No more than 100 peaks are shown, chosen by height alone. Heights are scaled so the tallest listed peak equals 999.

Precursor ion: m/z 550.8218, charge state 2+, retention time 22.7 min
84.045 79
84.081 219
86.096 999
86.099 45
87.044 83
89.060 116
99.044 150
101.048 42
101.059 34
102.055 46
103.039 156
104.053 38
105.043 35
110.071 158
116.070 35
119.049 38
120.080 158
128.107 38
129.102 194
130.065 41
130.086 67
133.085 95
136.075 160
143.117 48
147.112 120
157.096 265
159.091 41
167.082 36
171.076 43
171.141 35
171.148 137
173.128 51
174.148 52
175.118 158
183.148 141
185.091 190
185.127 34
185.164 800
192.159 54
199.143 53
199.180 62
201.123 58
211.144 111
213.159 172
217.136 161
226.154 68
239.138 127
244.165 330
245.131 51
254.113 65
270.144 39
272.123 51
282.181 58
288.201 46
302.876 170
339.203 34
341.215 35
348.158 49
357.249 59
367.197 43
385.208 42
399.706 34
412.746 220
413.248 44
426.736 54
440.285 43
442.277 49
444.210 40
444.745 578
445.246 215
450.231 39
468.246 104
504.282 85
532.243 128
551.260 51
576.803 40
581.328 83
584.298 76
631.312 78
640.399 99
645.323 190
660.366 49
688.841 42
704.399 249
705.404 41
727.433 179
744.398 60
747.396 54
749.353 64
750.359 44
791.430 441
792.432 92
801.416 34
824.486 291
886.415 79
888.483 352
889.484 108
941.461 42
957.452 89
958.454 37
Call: VLPSSLM(+15.99)LPK (very strong, 99%)
Mods: oxidation on M7 | Calculated mass: 1099.6311 Da | Precursor error: -1.9 ppm | Share of listed intensity explained: 57% | Backbone bonds with an ion: 7 of 9 | Protein match: Citramalyl-CoA lyase, mitochondrial (Clybl, Q8R4N0) | Position in protein: 126-135 | Taxon: Mus musculus
Peak identities: K-17 immonium 84.081, L/I immonium 86.096, M immonium 104.053, y1-18 129.102, y1-17 130.086, y1 147.112, a2 185.164, b2 213.159, y2-18 226.154, y2 244.165, internal PSS-18 254.113, internal PSS 272.123, internal SLM(+15.99) 348.158, y3 357.249, internal LPSS 385.208, y8-64^2 412.746, y8-64^2 13C 413.248, y4-64 440.285, y8^2 444.745, y8^2 13C 445.246, y4 504.282, internal PSSLM(+15.99) 532.243, y6-64 640.399, internal PSSLM(+15.99)L 645.323, y6 704.399, y6 13C 705.404, y7-64 727.433, b7 744.398, y7 791.430, y7 13C 792.432, y8-64 824.486, y8 888.483, y8 13C 889.484

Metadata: Organism(s): Mus musculus. Experimental condition: genotype: wild type; treatment: anti-DBT antibody pull-down. Digestion: trypsin. Measured on Q Exactive (HCD).